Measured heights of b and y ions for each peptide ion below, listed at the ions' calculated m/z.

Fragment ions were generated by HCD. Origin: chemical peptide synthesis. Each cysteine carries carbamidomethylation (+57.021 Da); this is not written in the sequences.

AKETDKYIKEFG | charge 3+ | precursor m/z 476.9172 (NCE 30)
200.139	45	b2
223.108	61	y2
329.182	26	b3
337.179	4	b6²⁺
352.150	7	y3
378.700	15	y6²⁺
418.711	11	b7²⁺
430.230	9	b4
442.747	28	y7²⁺
480.245	71	y4
500.261	11	y8²⁺
545.257	35	b5
550.785	27	y9²⁺
593.329	69	y5
603.822	19	b10²⁺
615.306	100	y10²⁺
673.352	24	b6
677.356	6	b11²⁺
679.354	35	y11²⁺
756.393	37	y6
836.415	6	b7
884.488	7	y7
999.515	6	y8

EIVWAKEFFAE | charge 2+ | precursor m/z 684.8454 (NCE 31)
148.060	63	y1
219.098	63	y2
243.134	100	b2
342.202	32	b3
366.166	10	y3
502.266	4	b8²⁺
513.234	4	y4
514.248	4	y8²⁺
528.282	10	b4
599.319	7	b5
770.372	34	y6
841.409	65	y7
856.456	12	b7
1003.525	15	b8
1027.488	60	y8
1126.557	25	y9
1150.593	6	b9

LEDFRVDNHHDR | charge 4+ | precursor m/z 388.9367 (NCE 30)
175.119	50	y1
214.106	43	y3²⁺
243.134	7	b2
265.116	4	y6³⁺
282.635	29	y4²⁺
290.146	35	y2
339.657	28	y5²⁺
358.161	2	b3
376.181	3	b9³⁺
397.170	5	y6²⁺
399.195	57	y9³⁺
427.205	100	y3
437.538	20	y10³⁺
446.705	7	y7²⁺
480.552	29	y11³⁺
524.755	2	y8²⁺
564.264	7	y4
598.289	13	y9²⁺
655.803	8	y10²⁺
678.307	3	y5
793.334	3	y6

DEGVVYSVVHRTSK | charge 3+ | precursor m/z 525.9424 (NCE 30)
234.145	2	y2
245.077	34	b2
302.098	28	b3
335.193	2	y3
364.214	2	y6²⁺
401.167	6	b4
413.748	2	y7²⁺
457.264	13	y8²⁺
491.294	6	y4
538.796	38	y9²⁺
588.330	82	y10²⁺
628.353	13	y5
637.864	10	y11²⁺
666.375	100	y12²⁺
727.421	12	y6
730.896	2	y13²⁺
826.489	5	y7
913.521	12	y8
1076.585	6	y9

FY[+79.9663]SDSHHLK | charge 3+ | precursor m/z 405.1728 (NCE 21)
147.113	14	y1
199.132	5	y3²⁺
260.197	10	y2
267.661	8	y4²⁺
311.177	100	y5²⁺
368.690	3	y6²⁺
391.105	24	b2
397.256	19	y3
409.131	9	b6²⁺
412.206	52	y7²⁺
477.661	33	b7²⁺
533.721	85	y8²⁺
534.315	3	y4
593.164	45	b4
621.347	3	y5
680.196	3	b5
736.374	1	y6
817.255	9	b6
954.314	6	b7

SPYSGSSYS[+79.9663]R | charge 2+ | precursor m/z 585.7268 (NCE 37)
175.119	28	y1
185.092	100	b2
348.155	39	b3
435.187	8	b4
492.209	4	b5
666.273	2	b7
736.266	7	y6
823.298	11	y7

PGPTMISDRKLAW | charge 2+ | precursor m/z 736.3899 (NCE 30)
155.081	23	b2
205.097	18	y1
252.134	4	b3
276.134	16	y2
353.182	13	b4
389.218	2	y3
484.222	25	b5
494.782	2	y8²⁺
517.313	4	y4
542.284	18	b10²⁺
560.303	8	y9²⁺
597.307	13	b6
598.826	48	b11²⁺
610.826	8	y10²⁺
634.345	77	b12²⁺
659.353	100	y11²⁺
673.414	24	y5
684.339	2	b7
687.864	79	y12²⁺
788.441	9	y6
799.365	9	b8
875.473	50	y7
955.467	3	b9
988.557	43	y8
1083.562	5	b10
1119.598	26	y9
1196.646	3	b11
1220.646	15	y10
1267.683	1	b12
1317.698	7	y11
1374.720	10	y12

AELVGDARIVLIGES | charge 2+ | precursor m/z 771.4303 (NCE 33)
106.050	7	y1
201.087	100	b2
235.092	7	y2
292.114	14	y3
314.171	71	b3
405.198	12	y4
406.717	8	b8²⁺
413.239	15	b4
463.259	12	b9²⁺
512.793	10	b10²⁺
518.282	6	y5
569.335	4	b11²⁺
812.426	13	b8
925.510	20	b9
957.573	32	y9
1024.579	63	b10
1072.600	8	y10
1129.621	64	y11
1137.663	88	b11
1228.690	29	y12
1250.747	36	b12
1307.768	21	b13
1341.774	11	y13

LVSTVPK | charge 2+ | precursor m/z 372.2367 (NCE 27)
147.113	4	y1
213.160	19	b2
244.166	100	y2
343.234	6	y3
444.282	3	y4
531.314	85	y5
630.382	22	y6

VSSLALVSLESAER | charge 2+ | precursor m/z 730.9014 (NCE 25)
175.119	3	y1
187.108	5	b2
274.140	6	b3
304.162	3	y2
375.199	4	y3
387.224	4	b4
458.261	16	b5
462.231	14	y4
571.345	26	b6
591.273	21	y5
637.851	1	y12²⁺
670.413	12	b7
704.357	22	y6
757.445	2	b8
791.389	100	y7
890.458	75	y8
999.572	1	b10
1003.542	54	y9
1074.579	40	y10
1187.663	5	y11
1274.695	6	y12
1361.727	3	y13

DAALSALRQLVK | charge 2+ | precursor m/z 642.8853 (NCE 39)
147.113	34	y1
187.071	100	b2
246.181	16	y2
258.108	98	b3
359.265	3	y3
371.193	8	b4
399.727	2	b8²⁺
414.277	1	y7²⁺
457.793	6	y8²⁺
458.225	3	b5
463.756	1	b9²⁺
487.324	3	y4
514.335	9	y9²⁺
529.262	1	b6
549.853	8	y10²⁺
585.372	3	y11²⁺
756.509	12	y6
798.447	9	b8
827.546	22	y7
914.578	77	y8
926.505	16	b9
1027.662	26	y9
1039.589	14	b10
1098.699	10	y10
1138.658	6	b11

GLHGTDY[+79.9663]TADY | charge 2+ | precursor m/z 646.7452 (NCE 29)
182.081	85	y1
297.108	79	y2
308.172	5	b3
412.652	6	b7²⁺
463.176	16	b8²⁺
556.208	9	b10²⁺
581.268	16	b6
824.297	37	b7
925.345	33	b8
996.382	70	b9
1111.409	100	b10

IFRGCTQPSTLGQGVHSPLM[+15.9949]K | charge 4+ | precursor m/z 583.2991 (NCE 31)
147.113	14	y1
261.160	5	b2
294.148	16	y2
317.660	2	b5²⁺
364.692	6	y6²⁺
368.184	9	b6²⁺
417.261	4	b3
432.213	17	b7²⁺
442.737	2	y8²⁺
474.282	6	b4
489.926	30	y14³⁺
504.285	28	y4
524.256	2	b9²⁺
535.277	33	y10²⁺
574.779	3	b10²⁺
591.317	22	y5
591.819	20	y11²⁺
634.313	21	b5
642.342	29	y12²⁺
659.832	3	b12²⁺
685.858	27	y13²⁺
690.679	2	y19³⁺
728.376	25	y6
734.385	100	y14²⁺
735.361	55	b6
739.702	3	y20³⁺
752.372	18	b14²⁺
827.444	3	y7
863.419	50	b7
884.466	15	y8
1012.524	2	y9
1069.546	20	y10
1182.630	3	y11

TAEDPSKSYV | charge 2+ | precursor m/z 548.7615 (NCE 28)
118.086	18	y1
173.092	89	b2
281.150	8	y2
302.135	17	b3
340.684	16	y6²⁺
368.182	2	y3
398.198	2	y7²⁺
408.690	2	b8²⁺
417.162	21	b4
462.719	2	y8²⁺
496.277	6	y4
498.238	1	y9²⁺
583.309	5	y5
601.246	1	b6
680.361	100	y6
729.341	5	b7
795.388	36	y7
816.373	21	b8
924.431	50	y8
979.437	19	b9
995.468	6	y9